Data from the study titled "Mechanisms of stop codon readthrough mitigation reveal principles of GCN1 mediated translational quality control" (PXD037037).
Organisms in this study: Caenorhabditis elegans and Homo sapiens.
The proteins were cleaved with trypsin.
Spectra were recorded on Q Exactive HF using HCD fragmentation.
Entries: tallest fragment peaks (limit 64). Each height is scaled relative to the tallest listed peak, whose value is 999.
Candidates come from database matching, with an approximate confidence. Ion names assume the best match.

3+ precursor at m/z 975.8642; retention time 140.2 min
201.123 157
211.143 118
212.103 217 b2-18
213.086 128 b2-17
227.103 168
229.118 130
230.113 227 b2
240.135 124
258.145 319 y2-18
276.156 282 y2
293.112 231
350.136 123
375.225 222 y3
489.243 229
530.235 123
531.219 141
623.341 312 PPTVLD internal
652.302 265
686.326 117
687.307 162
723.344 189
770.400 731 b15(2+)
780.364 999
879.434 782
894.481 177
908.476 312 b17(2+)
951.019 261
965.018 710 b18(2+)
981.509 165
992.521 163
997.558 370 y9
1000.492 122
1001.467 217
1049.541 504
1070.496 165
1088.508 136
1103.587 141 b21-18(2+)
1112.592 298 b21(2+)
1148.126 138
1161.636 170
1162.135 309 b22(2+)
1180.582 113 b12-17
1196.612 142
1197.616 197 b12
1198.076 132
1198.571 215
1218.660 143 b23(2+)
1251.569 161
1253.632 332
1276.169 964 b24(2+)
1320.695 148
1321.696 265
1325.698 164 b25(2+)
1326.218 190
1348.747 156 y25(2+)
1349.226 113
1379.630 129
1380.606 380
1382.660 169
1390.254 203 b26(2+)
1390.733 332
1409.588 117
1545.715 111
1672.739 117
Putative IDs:
* TQGAVLIGGERDRADLYIPPTVLDVEK, 90%
Molecular formula: C129H213N35O42 | Backbone bonds with an ion: 11 of 26 | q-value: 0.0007 | From protein: Aldehyde dehydrogenase (alh-4, A0A486WWU7) | Protein's organism: Caenorhabditis elegans | Neutral mass: 2924.571 Da | Order not fixed by the main ion series: T1-Q2, G3-D12, R13-D15, L16-Y17, P19-T21